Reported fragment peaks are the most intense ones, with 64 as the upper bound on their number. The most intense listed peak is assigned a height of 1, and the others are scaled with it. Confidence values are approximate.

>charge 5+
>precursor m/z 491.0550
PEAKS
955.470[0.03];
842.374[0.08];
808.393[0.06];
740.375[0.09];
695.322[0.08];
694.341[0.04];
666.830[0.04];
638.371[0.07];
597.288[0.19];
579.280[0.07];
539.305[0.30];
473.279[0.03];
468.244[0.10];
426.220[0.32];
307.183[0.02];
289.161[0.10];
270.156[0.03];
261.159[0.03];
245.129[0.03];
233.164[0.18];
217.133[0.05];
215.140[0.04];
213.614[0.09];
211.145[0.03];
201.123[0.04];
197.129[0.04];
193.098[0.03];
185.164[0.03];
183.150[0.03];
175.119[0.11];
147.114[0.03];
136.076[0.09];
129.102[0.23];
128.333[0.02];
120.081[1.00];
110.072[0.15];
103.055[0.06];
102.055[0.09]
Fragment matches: 175.119 -> y1 +R; 289.161 -> y2 +N; 426.220 -> y3 +H; 213.614 -> y3^2; 539.305 -> y4 +L; 270.156 -> y4^2; 638.371 -> y5 +V; 740.375 -> y11^2; 694.341 -> y16^3; 468.244 -> b4-18; 597.288 -> b5-18; 695.322 -> b6-17; 955.470 -> b8-17; 102.055 -> a1; 215.140 -> a2; 217.133 -> PF-28 internal; 233.164 -> FI-28 internal; 245.129 -> PF internal; 261.159 -> FI internal; 110.072 -> imm(H); 120.081 -> imm(F)
Proposed peptide: ELKDEPFIFFREDFVLHNR 90%
Mods: none
Elemental formula: C115H167N29O31
Monoisotopic mass: 2450.2383 Da
Precursor neutral mass: 2450.239 Da
Order not fixed by the main ion series: E1-K3, D4-I8, F9-F14

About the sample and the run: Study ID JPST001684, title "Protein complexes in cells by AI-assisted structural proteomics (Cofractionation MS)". This one is from Bacillus subtilis subsp. subtilis str. 168. Conditions of this sample: strain: 168. enzyme=trypsin. These spectra were measured on Q Exactive.